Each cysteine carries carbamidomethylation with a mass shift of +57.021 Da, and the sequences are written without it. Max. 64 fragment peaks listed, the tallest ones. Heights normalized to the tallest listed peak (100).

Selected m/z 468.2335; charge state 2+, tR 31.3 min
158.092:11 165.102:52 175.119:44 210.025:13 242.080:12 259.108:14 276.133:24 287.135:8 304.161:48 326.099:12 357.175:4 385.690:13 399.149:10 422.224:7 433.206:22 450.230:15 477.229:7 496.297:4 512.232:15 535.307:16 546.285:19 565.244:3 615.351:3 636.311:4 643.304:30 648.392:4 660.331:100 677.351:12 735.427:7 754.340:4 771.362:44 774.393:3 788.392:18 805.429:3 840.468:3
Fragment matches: 175.119 is y1 +R; 304.161 is y2 +E; 433.206 is y3 +E; 546.285 is y4 +L; 660.331 is y5 +N; 788.392 is y6 +Q; 276.133 is b2 +FQ; 158.092 is y1-NH3; 287.135 is y2-NH3; 643.304 is y5-NH3; 771.362 is y6-NH3; 385.690 is y6-H2O++; 259.108 is b2-NH3; 357.175 is internal-NLE
Candidate: FQNLEER (confident, 99%)
Share of listed intensity explained: 66%
Bond coverage: 6 of 6
Order not fixed by the main ion series: none

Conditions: The sample was obtained from Salmo salar. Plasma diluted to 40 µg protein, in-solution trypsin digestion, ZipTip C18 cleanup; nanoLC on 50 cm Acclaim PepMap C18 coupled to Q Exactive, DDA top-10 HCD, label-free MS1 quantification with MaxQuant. Conditions of this sample: material: blood plasma. Protease used: trypsin. The instrument used was Q Exactive.